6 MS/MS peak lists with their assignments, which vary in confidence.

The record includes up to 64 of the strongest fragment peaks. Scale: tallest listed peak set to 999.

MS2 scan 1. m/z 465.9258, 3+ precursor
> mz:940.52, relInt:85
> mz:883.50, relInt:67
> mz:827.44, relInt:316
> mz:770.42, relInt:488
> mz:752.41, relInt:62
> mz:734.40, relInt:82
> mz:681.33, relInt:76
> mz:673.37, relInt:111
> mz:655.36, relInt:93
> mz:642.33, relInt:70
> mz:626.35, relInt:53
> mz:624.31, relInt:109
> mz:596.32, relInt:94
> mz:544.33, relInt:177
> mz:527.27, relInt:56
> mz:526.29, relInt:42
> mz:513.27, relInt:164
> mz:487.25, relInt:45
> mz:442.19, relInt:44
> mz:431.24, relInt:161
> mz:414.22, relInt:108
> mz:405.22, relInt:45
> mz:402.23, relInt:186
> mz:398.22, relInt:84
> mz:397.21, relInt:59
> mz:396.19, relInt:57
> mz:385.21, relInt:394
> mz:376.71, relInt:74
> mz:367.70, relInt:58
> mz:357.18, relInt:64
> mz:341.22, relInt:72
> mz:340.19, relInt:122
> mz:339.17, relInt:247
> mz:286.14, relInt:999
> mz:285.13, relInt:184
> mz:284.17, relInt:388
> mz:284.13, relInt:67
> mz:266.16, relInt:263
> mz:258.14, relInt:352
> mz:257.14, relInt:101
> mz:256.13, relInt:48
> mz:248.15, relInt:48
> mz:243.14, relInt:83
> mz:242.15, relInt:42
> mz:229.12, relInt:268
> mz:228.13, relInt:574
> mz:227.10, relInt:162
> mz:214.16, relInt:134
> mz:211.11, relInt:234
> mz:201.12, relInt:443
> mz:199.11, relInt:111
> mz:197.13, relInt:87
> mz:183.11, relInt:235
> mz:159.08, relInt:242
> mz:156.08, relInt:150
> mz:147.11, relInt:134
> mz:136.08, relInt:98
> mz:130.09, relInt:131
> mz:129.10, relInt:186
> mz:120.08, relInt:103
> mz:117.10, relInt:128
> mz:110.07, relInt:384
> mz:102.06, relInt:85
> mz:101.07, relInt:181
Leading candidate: [+57.0215]-VEVQLPELFHK (65%) / VE[+57.0215]VQLPELFHK (10%)
These differ only in where the modification sits.
Measured neutral mass: 1394.756 Da
Fragment assignments (first sequence): imm Q 101.07, imm E 102.06, imm H 110.07, imm F 120.08, a1+ 129.10, y1-NH3+ 130.09, y1+ 147.11, int. PE-CO 199.11, int. EV-CO 201.12, int. EV-H2O 211.11, int. QL-CO 214.16, int. PE 227.10, int. VQ 228.13, int. EV 229.12, int. QL 242.15, int. FH-CO 257.14, a2+ 258.14, y2-H2O+ 266.16, y2+ 284.17, int. FH 285.13, b2+ 286.14, int. EVQ-H2O 339.17, int. LPE 340.19, int. VQL 341.22, int. EVQ 357.18, y6-H2O++ 376.71, b3+ 385.21, int. LFH 398.22, y3+ 431.24, int. PELF 487.25, b4+ 513.27, int. ELFH 527.27, int. PELFH 624.31, b5+ 626.35, y5-H2O+ 655.36, y5+ 673.37, y6-H2O+ 752.41, y6+ 770.42, y7+ 883.50

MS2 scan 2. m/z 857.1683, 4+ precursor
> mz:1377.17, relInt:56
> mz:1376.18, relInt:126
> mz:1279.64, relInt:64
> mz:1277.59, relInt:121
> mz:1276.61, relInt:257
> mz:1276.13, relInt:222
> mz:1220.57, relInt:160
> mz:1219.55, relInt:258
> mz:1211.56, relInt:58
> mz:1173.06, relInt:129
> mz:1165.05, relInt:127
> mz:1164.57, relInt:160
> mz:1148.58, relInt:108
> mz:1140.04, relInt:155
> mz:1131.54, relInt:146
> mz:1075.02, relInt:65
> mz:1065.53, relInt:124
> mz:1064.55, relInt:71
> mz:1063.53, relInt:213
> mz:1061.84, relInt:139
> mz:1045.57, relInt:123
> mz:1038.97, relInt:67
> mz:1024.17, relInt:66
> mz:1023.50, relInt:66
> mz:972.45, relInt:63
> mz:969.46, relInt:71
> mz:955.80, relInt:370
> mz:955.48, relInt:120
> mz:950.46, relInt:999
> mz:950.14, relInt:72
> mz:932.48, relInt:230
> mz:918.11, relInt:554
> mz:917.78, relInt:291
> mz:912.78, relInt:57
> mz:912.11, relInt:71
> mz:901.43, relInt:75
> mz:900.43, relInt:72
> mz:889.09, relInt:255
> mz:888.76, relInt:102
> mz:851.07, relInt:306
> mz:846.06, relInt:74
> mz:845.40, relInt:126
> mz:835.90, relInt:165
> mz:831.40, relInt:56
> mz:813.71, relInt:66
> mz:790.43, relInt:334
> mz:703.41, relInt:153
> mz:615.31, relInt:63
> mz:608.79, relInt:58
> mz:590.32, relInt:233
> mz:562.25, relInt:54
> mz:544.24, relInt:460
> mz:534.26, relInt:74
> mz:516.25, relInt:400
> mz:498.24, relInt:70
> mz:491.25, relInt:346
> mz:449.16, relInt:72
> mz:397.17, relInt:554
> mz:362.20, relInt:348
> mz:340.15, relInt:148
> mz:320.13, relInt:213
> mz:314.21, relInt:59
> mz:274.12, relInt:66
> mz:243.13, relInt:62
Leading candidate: ELDGFLSILC[+57.0215]NNLHELQENTIC[+57.0215]SLVESQK with a sodium ion in place of a proton (+21.982 Da) (unlocalised) (90%)
From protein: Kinesin-like protein KIF11 (KIF11, P52732) | Protein positions: 674-702 | Organism: Homo sapiens | Measured neutral mass: 3424.644 Da
Fragment assignments: b2+ 243.13, int. LC[+57.0215] 274.12, int. LSI 314.21, int. DGF 320.13, b3-H2O+ 340.15, y3+ 362.20, b4-H2O+ 397.17, y4+ 491.25, a5+ 534.26, b5-H2O+ 544.24, b5+ 562.25, y5+ 590.32, y6+ 703.41, y7+ 790.43, y14++ 835.90, y21+++ 851.07, y22+++ 888.76, y22+++ isotope 889.09, y15++ 900.43, y23+++ 917.78, y8+ 950.46, y24+++ 955.48, y26+++ 1023.50, y27+++ 1061.84, y9+ 1063.53, b19++ 1131.54, b10+ 1148.58, b20-H2O++ 1173.06, y20++ 1219.55

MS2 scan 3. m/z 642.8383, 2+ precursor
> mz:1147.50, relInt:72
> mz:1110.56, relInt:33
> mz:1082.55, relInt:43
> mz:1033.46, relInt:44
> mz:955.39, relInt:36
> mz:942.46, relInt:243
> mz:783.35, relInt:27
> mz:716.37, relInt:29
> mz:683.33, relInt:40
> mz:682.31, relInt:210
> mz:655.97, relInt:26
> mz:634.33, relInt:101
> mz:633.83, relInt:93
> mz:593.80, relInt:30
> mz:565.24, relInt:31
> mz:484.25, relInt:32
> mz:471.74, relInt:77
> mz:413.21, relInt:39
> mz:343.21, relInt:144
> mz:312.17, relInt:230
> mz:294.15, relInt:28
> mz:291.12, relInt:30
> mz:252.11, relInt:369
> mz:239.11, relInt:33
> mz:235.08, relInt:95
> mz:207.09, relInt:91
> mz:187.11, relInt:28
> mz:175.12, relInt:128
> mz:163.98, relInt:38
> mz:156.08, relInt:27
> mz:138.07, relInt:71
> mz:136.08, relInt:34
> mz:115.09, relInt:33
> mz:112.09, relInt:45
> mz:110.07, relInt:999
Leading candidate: VSRPENE[+57.0215]QLR (35%)
Measured neutral mass: 1283.662 Da
Fragment assignments: imm R-NH3 112.09, y1+ 175.12, b2+ 187.11, b3+ 343.21, y7++ 471.74, parent-H2O++ 633.83, parent-NH3++ 634.33, y5+ 716.37, y7+ 942.46, b9+ 1110.56

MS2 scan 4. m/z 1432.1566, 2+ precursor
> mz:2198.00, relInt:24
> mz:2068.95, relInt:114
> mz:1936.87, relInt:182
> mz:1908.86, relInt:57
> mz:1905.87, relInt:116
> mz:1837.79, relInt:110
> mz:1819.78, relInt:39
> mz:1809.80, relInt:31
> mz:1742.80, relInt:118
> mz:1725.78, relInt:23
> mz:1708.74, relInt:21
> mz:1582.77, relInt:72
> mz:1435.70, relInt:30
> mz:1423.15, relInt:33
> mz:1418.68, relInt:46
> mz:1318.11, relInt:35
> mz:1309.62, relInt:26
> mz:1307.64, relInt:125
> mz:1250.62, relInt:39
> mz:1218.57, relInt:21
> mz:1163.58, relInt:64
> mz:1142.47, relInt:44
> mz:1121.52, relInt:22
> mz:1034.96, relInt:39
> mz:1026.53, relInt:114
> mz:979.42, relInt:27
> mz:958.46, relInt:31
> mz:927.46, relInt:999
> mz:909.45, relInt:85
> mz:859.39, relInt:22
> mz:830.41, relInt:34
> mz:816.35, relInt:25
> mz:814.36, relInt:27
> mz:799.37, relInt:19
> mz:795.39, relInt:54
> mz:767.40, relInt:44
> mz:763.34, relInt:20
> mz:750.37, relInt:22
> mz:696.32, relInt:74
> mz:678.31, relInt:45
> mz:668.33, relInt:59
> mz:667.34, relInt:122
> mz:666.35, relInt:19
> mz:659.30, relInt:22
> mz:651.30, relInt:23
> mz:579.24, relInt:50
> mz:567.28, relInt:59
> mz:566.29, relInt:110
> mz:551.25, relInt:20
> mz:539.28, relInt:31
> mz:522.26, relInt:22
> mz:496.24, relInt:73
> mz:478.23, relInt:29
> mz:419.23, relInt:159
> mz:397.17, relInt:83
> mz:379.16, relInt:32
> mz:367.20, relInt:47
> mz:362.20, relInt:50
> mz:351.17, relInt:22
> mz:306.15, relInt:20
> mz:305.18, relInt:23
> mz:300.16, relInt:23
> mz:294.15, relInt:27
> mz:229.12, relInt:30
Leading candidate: VEAEDVGVYYC[+57.0215]AN[-17.0265]LQELPYTFGGGTK (25%) / VEAEDVGVYYC[+57.0215]ANLQ[-17.0265]ELPYTFGGGTK (10%)
These differ only in where the modification sits.
Measured neutral mass: 2862.299 Da
Fragment assignments (first sequence): b2+ 229.12, b3+ 300.16, y3+ 305.18, int. TFG 306.15, y4+ 362.20, y5+ 419.23, y6+ 566.29, y7+ 667.34, y8+ 830.41, y9-H2O+ 909.45, y9+ 927.46, y24++ 1318.11, parent-H2O++ 1423.15, a17+ 1908.86, b17+ 1936.87

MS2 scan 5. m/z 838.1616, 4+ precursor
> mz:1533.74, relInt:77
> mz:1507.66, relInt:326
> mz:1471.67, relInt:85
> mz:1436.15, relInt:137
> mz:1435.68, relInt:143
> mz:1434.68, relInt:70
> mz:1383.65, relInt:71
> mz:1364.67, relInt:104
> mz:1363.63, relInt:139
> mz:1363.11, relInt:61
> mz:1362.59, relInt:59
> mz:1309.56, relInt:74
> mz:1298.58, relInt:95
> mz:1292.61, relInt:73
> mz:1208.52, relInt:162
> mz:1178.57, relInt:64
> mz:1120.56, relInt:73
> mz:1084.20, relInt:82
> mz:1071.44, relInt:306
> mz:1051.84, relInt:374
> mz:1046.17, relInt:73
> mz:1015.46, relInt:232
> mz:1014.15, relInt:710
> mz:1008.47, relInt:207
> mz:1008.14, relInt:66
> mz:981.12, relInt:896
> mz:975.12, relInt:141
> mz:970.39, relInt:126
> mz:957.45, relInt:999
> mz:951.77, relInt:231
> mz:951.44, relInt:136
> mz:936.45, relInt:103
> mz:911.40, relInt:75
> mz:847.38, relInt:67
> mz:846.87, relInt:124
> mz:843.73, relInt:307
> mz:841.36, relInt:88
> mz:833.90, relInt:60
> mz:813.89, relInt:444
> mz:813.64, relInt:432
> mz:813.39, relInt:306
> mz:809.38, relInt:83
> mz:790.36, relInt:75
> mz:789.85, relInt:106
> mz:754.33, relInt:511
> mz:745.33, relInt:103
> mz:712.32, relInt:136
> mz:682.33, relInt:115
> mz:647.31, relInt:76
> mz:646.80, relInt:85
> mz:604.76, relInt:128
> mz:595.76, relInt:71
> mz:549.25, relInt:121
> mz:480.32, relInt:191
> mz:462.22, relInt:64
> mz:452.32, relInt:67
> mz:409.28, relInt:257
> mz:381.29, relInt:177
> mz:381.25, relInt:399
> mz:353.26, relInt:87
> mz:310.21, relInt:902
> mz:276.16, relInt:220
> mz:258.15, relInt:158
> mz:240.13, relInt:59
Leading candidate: VPLVAPEDLRDD[-18.0106]IIENAPTTHTEEYSGEEK (25%) / VPLVAPED[-18.0106]LRDDIIENAPTTHTEEYSGEEK (25%) / VPLVAPEDLRD[-18.0106]DIIENAPTTHTEEYSGEEK (25%)
These differ only in where the modification sits.
Measured neutral mass: 3348.617 Da
Fragment assignments (first sequence): y2-H2O+ 258.15, y2+ 276.16, b3+ 310.21, int. PLVA 381.25, a4+ 381.29, b4+ 409.28, a5+ 452.32, y4+ 462.22, b5+ 480.32, y5+ 549.25, y10-H2O++ 595.76, y10++ 604.76, y6+ 712.32, y13-H2O++ 745.33, y13++ 754.33, y14++ 789.85, y29++++ 813.39, y29++++ isotope 813.64, y29++++ 2nd isotope 813.89, parent-NH3++++ 833.90, y7+ 841.36, y22+++ 843.73, y15++ 846.87, y16++ 911.40, y25+++ 957.45, y8+ 970.39, y26+++ 981.12, y27+++ 1014.15, y18-H2O++ 1015.46, y28+++ 1051.84, y9+ 1071.44, y29+++ 1084.20, y10+ 1208.52, y11+ 1309.56, y13+ 1507.66

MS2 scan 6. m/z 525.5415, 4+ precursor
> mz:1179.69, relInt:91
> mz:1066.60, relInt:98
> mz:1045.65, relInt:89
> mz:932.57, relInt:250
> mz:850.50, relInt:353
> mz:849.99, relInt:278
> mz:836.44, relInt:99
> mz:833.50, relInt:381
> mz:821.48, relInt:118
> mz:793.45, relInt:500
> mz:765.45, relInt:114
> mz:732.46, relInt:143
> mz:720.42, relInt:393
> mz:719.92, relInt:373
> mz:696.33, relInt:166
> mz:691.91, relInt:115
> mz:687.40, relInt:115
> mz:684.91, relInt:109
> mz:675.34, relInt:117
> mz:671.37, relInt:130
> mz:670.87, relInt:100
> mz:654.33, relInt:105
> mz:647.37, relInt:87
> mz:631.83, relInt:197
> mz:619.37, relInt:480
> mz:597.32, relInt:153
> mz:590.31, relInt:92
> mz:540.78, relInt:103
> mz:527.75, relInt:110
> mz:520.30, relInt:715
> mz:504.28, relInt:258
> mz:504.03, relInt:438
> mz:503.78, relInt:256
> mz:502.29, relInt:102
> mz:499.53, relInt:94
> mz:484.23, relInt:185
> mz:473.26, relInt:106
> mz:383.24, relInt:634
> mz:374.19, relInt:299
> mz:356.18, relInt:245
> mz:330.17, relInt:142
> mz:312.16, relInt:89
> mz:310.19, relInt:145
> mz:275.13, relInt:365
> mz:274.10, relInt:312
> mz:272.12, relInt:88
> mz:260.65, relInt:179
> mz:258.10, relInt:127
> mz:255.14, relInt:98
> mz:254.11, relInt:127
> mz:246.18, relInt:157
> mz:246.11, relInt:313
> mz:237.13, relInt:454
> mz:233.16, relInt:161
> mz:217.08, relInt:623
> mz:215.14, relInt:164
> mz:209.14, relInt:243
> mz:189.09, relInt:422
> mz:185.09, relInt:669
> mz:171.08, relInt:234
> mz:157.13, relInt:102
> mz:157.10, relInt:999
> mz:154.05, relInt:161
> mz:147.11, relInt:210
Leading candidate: unidentified
Measured neutral mass: 2098.137 Da

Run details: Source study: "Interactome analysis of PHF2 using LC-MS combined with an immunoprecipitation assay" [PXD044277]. Source species: Homo sapiens. The study seeks proteins that interact with the histone demethylase PHF2 in liver cancer cells. HepG2 cells expressing Flag/SBP-tagged PHF2 were lysed, and PHF2 complexes were pulled down with either anti-Flag or streptavidin affinity beads, then identified by LC-MS/MS. Sample details: strain: HepG2; material: cells; genotype: overexpression of Flag/SBP-tagged PHF2; extract: anti-Flag affinity pull-down; treatment: bait: Flag/SBP-PHF2. Proteins were proteolysed with trypsin. MS instrument: Q Exactive | fragmentation: HCD.